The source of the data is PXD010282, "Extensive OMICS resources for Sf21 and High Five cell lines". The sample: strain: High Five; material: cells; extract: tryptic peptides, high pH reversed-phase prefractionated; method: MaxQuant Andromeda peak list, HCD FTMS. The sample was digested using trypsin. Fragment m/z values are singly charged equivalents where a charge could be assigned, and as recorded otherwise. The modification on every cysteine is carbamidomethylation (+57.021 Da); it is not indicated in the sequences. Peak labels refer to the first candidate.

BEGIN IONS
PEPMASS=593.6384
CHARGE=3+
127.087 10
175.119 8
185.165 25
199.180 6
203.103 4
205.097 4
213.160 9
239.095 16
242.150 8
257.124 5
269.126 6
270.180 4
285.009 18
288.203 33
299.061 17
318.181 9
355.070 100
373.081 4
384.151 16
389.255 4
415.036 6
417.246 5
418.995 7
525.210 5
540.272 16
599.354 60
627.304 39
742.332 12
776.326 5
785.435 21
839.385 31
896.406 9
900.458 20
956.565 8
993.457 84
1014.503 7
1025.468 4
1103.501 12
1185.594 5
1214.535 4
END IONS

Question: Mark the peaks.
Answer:
m/z 175.119: y1
m/z 185.165: a2
m/z 213.160: b2
m/z 270.180: b3
m/z 318.181: internal GFL
m/z 389.255: a4
m/z 417.246: b4
m/z 540.272: y4
m/z 627.304: y5
m/z 742.332: y6
m/z 839.385: y7
m/z 896.406: y8
m/z 993.457: y9
m/z 1103.501: y10-H2O

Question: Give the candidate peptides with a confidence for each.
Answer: LVGFLQQPGPN[+0.9840]SPHMR 99%

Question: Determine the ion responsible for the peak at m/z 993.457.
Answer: The ion y9 gives the peak at m/z 993.457; it corresponds to the last 9 residues (PGPNSPHMR), charge 1+.

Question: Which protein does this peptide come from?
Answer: Protein DEK (LOC113494226, A0A7E5VIU7, Trichoplusia ni), residues 321 to 336.

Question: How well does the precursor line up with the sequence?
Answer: The computed m/z is 593.6384; the error is therefore 0.0 ppm.

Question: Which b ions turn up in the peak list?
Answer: b2, b3 and b4.